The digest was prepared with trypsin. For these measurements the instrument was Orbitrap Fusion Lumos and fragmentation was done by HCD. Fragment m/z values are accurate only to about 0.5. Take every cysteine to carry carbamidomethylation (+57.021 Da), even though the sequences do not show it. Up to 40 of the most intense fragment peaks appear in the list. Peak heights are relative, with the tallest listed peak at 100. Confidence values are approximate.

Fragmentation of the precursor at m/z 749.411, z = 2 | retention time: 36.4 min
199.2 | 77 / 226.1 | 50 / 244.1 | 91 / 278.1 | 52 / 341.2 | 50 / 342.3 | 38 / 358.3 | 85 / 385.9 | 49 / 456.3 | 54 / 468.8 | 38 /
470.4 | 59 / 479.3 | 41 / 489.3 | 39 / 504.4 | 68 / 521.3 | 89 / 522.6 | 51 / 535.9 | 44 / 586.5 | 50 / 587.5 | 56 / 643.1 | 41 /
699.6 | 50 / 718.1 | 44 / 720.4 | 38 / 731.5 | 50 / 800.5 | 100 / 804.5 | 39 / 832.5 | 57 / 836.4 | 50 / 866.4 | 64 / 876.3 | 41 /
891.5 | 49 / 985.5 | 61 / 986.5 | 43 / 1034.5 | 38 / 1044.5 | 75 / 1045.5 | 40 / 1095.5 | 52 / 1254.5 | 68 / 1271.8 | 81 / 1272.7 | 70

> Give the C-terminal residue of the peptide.
Lysine (K).

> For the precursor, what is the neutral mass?
Applying (m/z − 1.00728) × 2 yields 1496.807 Da.

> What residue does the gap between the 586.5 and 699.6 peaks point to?
It works out to 113.1, which fits leucine or isoleucine (L/I) (residue mass 113.1).

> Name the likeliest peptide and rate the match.
LLDENLTLLDNPK - 0.99

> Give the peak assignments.
* 244.1 = y2
* 358.3 = y3
* 586.5 = y5
* 699.6 = y6
* 800.5 = y7
* 1271.8 = y11
* 199.2 = a2
* 1272.7 = y11 iso1

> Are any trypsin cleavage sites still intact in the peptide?
Missed sites: 0.

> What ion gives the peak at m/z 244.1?
m/z 244.1 is due to y2, that is, the last 2 residues (PK), charge 1+.